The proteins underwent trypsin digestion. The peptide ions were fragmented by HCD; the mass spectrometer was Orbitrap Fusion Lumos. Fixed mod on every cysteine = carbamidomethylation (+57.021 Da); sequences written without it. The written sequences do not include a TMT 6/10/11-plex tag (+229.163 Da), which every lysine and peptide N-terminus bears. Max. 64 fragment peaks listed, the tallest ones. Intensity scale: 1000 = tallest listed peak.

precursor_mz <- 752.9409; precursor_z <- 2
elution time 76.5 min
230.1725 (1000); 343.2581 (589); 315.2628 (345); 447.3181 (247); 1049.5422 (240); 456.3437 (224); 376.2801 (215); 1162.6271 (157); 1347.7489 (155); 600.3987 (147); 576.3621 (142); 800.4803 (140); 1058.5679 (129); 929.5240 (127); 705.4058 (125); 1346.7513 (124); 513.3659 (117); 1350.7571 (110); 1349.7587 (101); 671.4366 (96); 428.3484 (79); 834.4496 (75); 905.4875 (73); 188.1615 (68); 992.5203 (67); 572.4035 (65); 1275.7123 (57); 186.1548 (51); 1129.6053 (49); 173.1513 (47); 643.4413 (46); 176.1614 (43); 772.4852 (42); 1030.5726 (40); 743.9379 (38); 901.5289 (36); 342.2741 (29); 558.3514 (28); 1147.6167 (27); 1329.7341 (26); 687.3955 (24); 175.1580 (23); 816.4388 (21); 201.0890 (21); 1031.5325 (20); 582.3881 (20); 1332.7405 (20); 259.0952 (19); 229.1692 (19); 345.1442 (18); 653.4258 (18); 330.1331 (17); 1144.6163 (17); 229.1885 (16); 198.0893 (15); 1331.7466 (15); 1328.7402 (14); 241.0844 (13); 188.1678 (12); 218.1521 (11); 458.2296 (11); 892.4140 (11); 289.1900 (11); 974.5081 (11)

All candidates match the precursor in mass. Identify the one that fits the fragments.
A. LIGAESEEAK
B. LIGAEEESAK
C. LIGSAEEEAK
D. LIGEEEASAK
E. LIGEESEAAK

C, which is LIGSAEEEAK.

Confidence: almost certain
Annotated peaks: {"internal AE": 201.0890, "intact tag": 230.1725, "internal EE-18": 241.0844, "internal EE": 259.0952, "a1": 315.2628, "internal AEE": 330.1331, "b1": 343.2581, "internal GSAE": 345.1442, "y1": 376.2801, "a2": 428.3484, "y2": 447.3181, "b2": 456.3437, "b3": 513.3659, "y3-18": 558.3514, "a4": 572.4035, "y3": 576.3621, "b4-18": 582.3881, "b4": 600.3987, "a5": 643.4413, "b5-18": 653.4258, "b5": 671.4366, "y4-18": 687.3955, "y4": 705.4058, "precursor-18^2+": 743.9379, "a6": 772.4852, "b6": 800.4803, "y5-18": 816.4388, "y5": 834.4496, "a7": 901.5289, "y6": 905.4875, "b7": 929.5240, "y7-18": 974.5081, "y7": 992.5203, "a8": 1030.5726, "y8-18": 1031.5325, "y8": 1049.5422, "b8": 1058.5679, "b9": 1129.6053, "y9-18": 1144.6163, "y9": 1162.6271}